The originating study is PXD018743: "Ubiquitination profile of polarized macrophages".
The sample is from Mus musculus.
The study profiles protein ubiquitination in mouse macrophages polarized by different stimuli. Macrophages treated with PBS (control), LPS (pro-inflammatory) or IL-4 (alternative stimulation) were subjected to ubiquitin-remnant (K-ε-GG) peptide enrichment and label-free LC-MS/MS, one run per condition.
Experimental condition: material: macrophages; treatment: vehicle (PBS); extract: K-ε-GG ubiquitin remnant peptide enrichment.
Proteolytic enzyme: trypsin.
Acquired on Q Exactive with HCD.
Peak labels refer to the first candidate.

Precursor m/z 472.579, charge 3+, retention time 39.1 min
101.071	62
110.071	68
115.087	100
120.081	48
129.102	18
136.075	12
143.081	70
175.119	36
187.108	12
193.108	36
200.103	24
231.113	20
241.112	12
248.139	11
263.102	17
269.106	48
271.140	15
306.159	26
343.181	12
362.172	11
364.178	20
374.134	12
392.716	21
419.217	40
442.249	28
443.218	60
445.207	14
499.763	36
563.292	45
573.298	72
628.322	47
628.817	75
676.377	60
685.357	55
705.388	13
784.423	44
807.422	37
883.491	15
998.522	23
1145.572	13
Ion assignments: 175.12: y1 +R | 306.16: y2 +M | 443.22: y3 +H | 685.36: y4 +K[GG] | 343.18: y4++ | 784.42: y5 +V | 392.72: y5++ | 883.49: y6 +V | 442.25: y6++ | 998.52: y7 +D | 499.76: y7++ | 573.30: y8++ +F | 143.08: b2 +AA | 271.14: b3 +Q | 628.32: y9-H2O++ | 628.82: y9-NH3++ | 115.09: a2 | 200.10: int(AQ) | 241.11: int(HM-CO) | 263.10: int(FD) | 269.11: int(HM) | 362.17: int(FDV) | 101.07: Q immonium | 110.07: H immonium | 120.08: F immonium
Peptide call: AAQFDVVK[GG]HMR (high, 99%)
Mods: a diglycine remnant of ubiquitin on K8
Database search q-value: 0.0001
From protein: DNA-directed RNA polymerase III subunit RPC2 (Polr3b, P59470)
Residues: 397-407
Protein's organism: Mus musculus
Residues whose order the peaks leave open: none